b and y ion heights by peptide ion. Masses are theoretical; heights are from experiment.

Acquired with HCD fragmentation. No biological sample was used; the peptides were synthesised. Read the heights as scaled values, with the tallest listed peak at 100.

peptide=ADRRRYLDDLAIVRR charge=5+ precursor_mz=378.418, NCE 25
349.521  100 (b8^3)
387.863  94 (b9^3)
307.708  91 (y5^2)
421.764  86 (y7^2)
364.250  51 (y6^2)
175.119  35 (y1)
272.190  21 (y4^2)
425.558  15 (b10^3)
449.237  12 (b11^3)
466.265  10 (b7^2)
479.277  7 (y8^2)
637.834  7 (b10^2)
673.352  7 (b11^2)
187.071  4 (b2)
535.819  4 (y9^2)
581.292  4 (b9^2)
215.648  2 (y3^2)
219.130  2 (b5^3)
273.484  2 (b6^3)
311.179  2 (b7^3)
331.220  2 (y2)
523.778  2 (b8^2)
617.351  2 (y10^2)
281.512  1 (y7^3)

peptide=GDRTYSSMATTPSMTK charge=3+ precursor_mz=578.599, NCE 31
563.286  100 (y5)
767.332  55 (b7)
765.381  51 (y7)
898.372  40 (b8)
836.418  38 (y8)
664.333  34 (y6)
969.409  18 (b9)
282.147  13 (y5^2)
680.300  13 (b6)
147.113  10 (y1)
466.233  9 (y4)
248.160  8 (y2)
593.268  7 (b5)
379.201  6 (y3)
332.670  4 (y6^2)
384.170  3 (b7^2)
449.690  3 (b8^2)
967.459  3 (y9)
1070.457  3 (b10)
430.204  2 (b4)
571.265  2 (y11^2)
586.256  2 (b11^2)
1054.491  2 (y10)
1171.505  2 (b11)

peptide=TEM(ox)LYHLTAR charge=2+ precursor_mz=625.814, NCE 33
597.347  100 (y5)
760.410  88 (y6)
873.494  47 (y7)
460.288  45 (y4)
510.768  41 (y8^2)
231.098  36 (b2)
378.133  35 (b3)
347.204  28 (y3)
175.119  16 (y1)
1020.530  16 (y8)
299.177  11 (y5^2)
380.709  11 (y6^2)
491.217  11 (b4)
575.290  10 (y9^2)
246.156  8 (y2)
437.251  8 (y7^2)
791.339  5 (b6)
654.280  3 (b5)
904.423  2 (b7)
1005.471  1 (b8)
1149.572  1 (y9)